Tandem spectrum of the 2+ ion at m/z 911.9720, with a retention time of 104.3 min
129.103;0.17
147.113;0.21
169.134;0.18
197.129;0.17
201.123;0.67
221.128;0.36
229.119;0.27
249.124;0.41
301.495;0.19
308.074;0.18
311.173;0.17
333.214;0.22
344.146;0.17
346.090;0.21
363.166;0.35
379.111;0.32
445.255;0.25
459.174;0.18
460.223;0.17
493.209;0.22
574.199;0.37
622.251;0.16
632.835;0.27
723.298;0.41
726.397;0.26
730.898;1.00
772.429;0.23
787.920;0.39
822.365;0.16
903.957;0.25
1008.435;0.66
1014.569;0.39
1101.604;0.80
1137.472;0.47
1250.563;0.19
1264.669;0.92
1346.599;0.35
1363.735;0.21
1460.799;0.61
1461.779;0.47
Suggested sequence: TFNPVYSGK(cam)DVIAQAR
Probability correct: 70%
Competing matches: something unlisted (30%)
Precursor neutral mass: 1821.929 Da
Ion assignments:
* 730.898 = y13^2
* 1264.669 = y11
* 1101.604 = y10
* 1460.799 = y13
* 249.124 = b2
* 1014.569 = y9
* 787.920 = y14^2
* 221.128 = a2
* 363.166 = b3
* 632.835 = y11^2
* 445.255 = y4
* 772.429 = y7
* 1363.735 = y12
* 169.134 = PV-CO internal
* 311.173 = NPV internal
* 460.223 = b4
* 197.129 = PV internal

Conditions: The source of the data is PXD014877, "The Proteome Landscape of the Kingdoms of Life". Recorded for this sample: organism: Gallus gallus; fraction: high-pH fraction 7. Proteins were proteolysed with trypsin. The instrument in this experiment was Q Exactive; ions were fragmented by HCD.